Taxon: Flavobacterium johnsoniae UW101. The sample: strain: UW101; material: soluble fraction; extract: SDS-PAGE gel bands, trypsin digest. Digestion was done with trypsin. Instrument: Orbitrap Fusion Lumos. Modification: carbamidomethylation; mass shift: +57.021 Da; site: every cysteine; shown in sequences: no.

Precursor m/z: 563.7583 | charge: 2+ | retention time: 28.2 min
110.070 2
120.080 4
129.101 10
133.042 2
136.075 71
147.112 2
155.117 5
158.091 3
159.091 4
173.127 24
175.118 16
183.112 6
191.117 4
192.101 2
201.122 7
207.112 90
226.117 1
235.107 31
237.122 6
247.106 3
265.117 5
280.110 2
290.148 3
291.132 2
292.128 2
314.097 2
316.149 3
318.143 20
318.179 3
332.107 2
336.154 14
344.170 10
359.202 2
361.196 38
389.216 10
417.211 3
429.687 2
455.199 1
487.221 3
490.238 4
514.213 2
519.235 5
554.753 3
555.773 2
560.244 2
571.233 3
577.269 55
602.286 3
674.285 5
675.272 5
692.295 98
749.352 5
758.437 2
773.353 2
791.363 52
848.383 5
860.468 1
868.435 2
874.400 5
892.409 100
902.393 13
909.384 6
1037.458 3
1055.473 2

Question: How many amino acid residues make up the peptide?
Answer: Residue count: 9.

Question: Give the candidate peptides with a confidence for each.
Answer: AYTVDSEWR - 99%

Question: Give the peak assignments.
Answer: y1 +R 175.118; y2 +W 361.196; y3 +E 490.238; y4 +S 577.269; y5 +D 692.295; y6 +V 791.363; y7 +T 892.409; y8 +Y 1055.473; b2 +AY 235.107; b3 +T 336.154; y1-NH3 158.091; y2-NH3 344.170; y4-NH3 560.244; y5-H2O 674.285; y5-NH3 675.272; y6-H2O 773.353; y7-H2O 874.400; y8-H2O 1037.458; y8-H2O++ 519.235; b3-H2O 318.143; b4-H2O 417.211; a2 207.112; parent-H2O++ 554.753; internal TV-CO 173.127; internal TV-H2O 183.112; internal TV 201.122; internal YT-CO 237.122; internal YT-H2O 247.106; internal YT 265.117; internal DSE-H2O 314.097; internal TVD 316.149; internal DSE 332.107; imm(Y) 136.075; imm(W) 159.091
Probable second peptide in the scan: AFCFQDSPR/2 at m/z 564.25, with y3 359.202; y5 602.286; y6 749.352; y7 909.384